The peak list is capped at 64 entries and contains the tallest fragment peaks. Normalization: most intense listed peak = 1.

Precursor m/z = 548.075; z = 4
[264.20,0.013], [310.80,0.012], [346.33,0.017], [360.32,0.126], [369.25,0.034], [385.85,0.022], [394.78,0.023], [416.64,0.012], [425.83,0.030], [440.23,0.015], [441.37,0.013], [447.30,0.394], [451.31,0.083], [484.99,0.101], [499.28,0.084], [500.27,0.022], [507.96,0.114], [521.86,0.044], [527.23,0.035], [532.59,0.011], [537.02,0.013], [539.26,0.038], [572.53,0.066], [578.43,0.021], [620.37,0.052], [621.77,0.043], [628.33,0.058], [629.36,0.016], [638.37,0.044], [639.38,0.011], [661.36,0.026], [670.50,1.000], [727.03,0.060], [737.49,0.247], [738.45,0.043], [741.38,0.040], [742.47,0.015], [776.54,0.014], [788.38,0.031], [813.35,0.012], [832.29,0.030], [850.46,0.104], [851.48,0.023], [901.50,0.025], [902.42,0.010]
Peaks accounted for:
y12(3+): 447.30
y13(3+): 484.99
y9(2+): 521.86
y5: 527.23
b4-H2O: 620.37
b4: 638.37
b4 iso1: 639.38
y12(2+): 670.50
y13(2+): 727.03
b5: 737.49
b5 iso1: 738.45
b6: 850.46
b6 iso1: 851.48
Candidates, best first: {"(+229.16)-PLPTVLPSIHQLHPASPR": "very high, 99%"}
PTMs: a TMT 6/10/11-plex tag on the N-terminus | Theoretical neutral mass: 2188.2683 Da | Intensity explained: 66%

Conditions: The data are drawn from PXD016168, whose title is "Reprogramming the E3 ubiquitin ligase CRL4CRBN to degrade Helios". Sample from Homo sapiens. Conditions of this sample: run type: fraction series; strain: Jurkat; material: cells; health: T-cell acute lymphoblastic leukemia cell line; time: 4 hours; tmt channels: vehicle (DMSO) x3, ALV1 1 µM, ALV2 1 µM; fraction: 6. The digestion used trypsin. Spectra were acquired by CID fragmentation; the instrument was Orbitrap Fusion Lumos. MS2 resolution: low (0.5 m/z tolerance).